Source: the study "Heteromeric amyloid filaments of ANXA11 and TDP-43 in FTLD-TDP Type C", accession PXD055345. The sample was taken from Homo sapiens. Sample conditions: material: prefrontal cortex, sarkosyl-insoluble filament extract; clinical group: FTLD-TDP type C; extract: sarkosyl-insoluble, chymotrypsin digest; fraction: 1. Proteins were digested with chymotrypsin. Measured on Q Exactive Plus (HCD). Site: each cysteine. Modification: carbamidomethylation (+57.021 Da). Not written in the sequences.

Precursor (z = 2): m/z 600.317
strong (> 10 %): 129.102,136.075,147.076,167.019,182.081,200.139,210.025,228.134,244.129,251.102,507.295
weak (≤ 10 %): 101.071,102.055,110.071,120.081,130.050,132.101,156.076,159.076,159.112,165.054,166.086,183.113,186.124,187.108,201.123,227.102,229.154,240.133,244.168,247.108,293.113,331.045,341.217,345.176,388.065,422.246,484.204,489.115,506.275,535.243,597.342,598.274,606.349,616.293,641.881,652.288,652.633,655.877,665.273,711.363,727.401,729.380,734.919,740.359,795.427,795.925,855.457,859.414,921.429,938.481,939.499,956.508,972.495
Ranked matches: {"NLLKEEQTPQ": "99%"}
Modified residues: none
Formula: C51H86N14O19
Explained intensity: 39%
Bond coverage: 6 of 9
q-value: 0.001
Protein match: L-lactate dehydrogenase A chain (LDHA, P00338)
Taxon: Homo sapiens
Precursor neutral mass: 1198.619 Da
Peptide ends: one end was not made by the enzyme
Peak identities: 101.071 (imm. Q), 102.055 (imm. E), 130.050 (y1-NH3), 147.076 (y1), 200.139 (a2), 227.102 (y2-NH3), 228.134 (b2), 244.129 (y2), 341.217 (b3), 345.176 (y3), 727.401 (b6), 855.457 (b7), 859.414 (y7), 956.508 (b8), 972.495 (y8)